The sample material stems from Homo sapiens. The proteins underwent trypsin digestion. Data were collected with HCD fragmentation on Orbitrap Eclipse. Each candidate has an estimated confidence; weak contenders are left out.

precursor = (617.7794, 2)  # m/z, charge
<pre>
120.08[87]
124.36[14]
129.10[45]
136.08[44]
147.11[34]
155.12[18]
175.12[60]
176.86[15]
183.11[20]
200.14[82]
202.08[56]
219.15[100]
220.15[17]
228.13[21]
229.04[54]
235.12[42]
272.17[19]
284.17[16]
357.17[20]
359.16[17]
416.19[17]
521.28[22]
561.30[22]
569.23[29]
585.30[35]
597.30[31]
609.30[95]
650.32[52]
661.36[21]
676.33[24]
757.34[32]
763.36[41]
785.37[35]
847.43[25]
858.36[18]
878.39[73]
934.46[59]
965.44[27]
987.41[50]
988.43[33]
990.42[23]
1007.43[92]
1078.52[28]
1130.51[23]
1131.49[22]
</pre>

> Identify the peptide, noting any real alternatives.
NLEDSDASVER
Confidence: secure, 99%

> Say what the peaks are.
y1 at 175.12 | y5 at 561.30 | y6 at 676.33 | y7 at 763.36 | y8 at 878.39 | y9 at 1007.43 | b2 at 228.13 | b3 at 357.17 | y9-NH3 at 990.42 | a2 at 200.14

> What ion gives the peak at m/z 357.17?
The peak at m/z 357.17 belongs to b3, i.e. the first 3 residues (NLE), charge 1+.

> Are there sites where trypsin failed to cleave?
No missed cleavages.

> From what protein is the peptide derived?
Arf-GAP with Rho-GAP domain, ANK repeat and PH domain-containing protein 2 (ARAP2, Q8WZ64), residues 126 to 136.